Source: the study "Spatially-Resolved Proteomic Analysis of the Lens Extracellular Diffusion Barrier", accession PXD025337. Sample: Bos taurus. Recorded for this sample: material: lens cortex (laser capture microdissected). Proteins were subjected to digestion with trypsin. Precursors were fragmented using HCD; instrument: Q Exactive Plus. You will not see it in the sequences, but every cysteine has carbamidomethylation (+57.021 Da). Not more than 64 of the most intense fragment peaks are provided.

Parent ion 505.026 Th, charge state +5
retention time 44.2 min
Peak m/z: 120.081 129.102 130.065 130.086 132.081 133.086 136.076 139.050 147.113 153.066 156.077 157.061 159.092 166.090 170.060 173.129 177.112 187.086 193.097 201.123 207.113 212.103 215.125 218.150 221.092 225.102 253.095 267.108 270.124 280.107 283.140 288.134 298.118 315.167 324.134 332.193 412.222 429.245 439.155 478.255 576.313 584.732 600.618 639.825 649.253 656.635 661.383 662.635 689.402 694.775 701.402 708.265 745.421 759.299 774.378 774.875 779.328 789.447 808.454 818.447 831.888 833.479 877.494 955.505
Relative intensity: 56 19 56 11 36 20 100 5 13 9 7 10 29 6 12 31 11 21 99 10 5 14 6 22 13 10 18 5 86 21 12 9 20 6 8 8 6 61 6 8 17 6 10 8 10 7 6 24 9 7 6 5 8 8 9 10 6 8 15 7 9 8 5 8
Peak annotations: y1 +K at 147.113; y2 +A at 218.150; y3 +N at 332.193; y4 +P at 429.245; y4++ at 215.125; y5 +F at 576.313; y6 +L at 689.402; y7 +E at 818.447; y8 +H at 955.505; y8++ at 478.255; y10++ +HW at 639.825; y13++ +GPD at 774.378; y14++ +N[+0.9840] at 831.888; y15+++ +H at 600.618; y17+++ +AD at 662.635; y1-H2O at 129.102; y1-NH3 at 130.086; y2-NH3 at 201.123; y3-NH3 at 315.167; y4-NH3 at 412.222; b2-H2O at 298.118; a2 at 288.134; GY-CO internal at 193.097; PN internal at 212.103; GY internal at 221.092; DH internal at 253.095; HE internal at 267.108; PNA internal at 283.140; ADHN[+0.9840] internal at 439.155; imm F at 120.081; imm Y at 136.076; imm W at 159.092; y13++ M+1 at 774.875
Rank 1: EWGYADHN[+0.9840]GPDHWHELFPNAK
Estimated confidence: probable
Chemical formula: C116H149N31O34
Explained intensity: 59%
Backbone bonds with an ion: 13 of 20
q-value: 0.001
Protein match: Carbonic anhydrase 3 (CA3, Q3SZX4)
Taxon: Bos taurus
Measured neutral mass: 2520.094 Da